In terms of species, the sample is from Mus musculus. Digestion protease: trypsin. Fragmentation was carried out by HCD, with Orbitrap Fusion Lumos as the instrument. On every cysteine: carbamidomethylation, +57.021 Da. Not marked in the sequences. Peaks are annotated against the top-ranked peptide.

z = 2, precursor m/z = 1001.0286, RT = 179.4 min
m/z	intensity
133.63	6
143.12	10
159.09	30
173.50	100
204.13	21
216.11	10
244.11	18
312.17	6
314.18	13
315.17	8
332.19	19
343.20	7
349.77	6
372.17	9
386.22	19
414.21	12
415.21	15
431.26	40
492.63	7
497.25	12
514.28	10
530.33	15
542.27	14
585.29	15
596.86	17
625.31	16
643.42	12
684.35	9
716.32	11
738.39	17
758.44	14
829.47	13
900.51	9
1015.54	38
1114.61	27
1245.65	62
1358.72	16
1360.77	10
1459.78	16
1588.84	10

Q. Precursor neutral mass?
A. It comes to 2000.043 Da, via (m/z − 1.00728) × 2.

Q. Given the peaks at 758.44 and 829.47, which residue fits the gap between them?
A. The difference is 71.03, which corresponds to alanine (A), residue mass 71.04.

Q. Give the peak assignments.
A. 204.13 y2 +GK | 332.19 y3 +Q | 431.26 y4 +V | 530.33 y5 +V | 758.44 y7 +DL | 829.47 y8 +A | 900.51 y9 +A | 1015.54 y10 +D | 1114.61 y11 +V | 1245.65 y12 +M | 1358.72 y13 +I | 1459.78 y14 +T | 414.21 b4 | 542.27 b6 +GA | 314.18 y3-H2O | 315.17 y3-NH3 | 625.31 b7-H2O | 738.39 b8-H2O | 143.12 a2 | 386.22 a4 | 514.28 a6 | 216.11 internal GW-CO | 244.11 internal GW | 343.20 internal GATI | 372.17 internal GWGA | 159.09 Imm-W

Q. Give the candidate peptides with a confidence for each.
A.
  AVGWGATIMVDAADLVVQGK (prob. 99%)